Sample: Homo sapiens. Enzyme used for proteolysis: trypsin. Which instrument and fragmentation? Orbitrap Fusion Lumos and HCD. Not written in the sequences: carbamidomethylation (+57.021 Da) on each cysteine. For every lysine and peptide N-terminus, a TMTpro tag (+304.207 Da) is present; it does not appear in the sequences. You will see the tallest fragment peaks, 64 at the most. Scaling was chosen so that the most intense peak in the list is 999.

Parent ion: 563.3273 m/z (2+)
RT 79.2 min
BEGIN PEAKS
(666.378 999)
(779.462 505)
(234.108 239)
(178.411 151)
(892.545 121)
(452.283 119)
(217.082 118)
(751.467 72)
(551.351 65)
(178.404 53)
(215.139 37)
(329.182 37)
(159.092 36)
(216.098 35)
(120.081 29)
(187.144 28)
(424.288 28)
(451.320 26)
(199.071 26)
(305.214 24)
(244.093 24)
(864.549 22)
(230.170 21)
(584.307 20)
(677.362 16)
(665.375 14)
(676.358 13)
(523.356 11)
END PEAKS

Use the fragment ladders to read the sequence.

The precursor ion (m/z 563.3273, charge 2+) has a neutral mass of 1124.640 Da.

In the b series, reading runs from the N-terminus and begins at a proton (1.007):
b1 452.283: +451.276 = F with the terminal +304.21
b2 551.351: +99.068 = V
b3 666.378: +115.027 = D
b4 779.462: +113.084 = L/I
b5 892.545: +113.083 = L/I
From the final b ion to the full peptide (MH+, water subtracted): 215.09 = perhaps N + T, or Q + S (order unknown)

Reading, N- to C-terminus: FVDLL(215.09 Da) (unresolved stretches are given as masses). L is written for L/I.

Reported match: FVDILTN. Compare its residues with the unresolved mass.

- TN: calculated 215.091, observed 215.09
Whole peptide: calculated 1124.640 Da, measured 1124.640.

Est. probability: 98%
Peak annotations:
y2 234.108
b1 452.283
b2 551.351
b3 666.378
b4 779.462
b5 892.545
y2-H2O 216.098
y2-NH3 217.082
y3-H2O 329.182
a1 424.288
a2 523.356
a4 751.467
a5 864.549
int(LT-CO) 187.144
int(LT) 215.139
imm. F 120.081
whole tag 305.214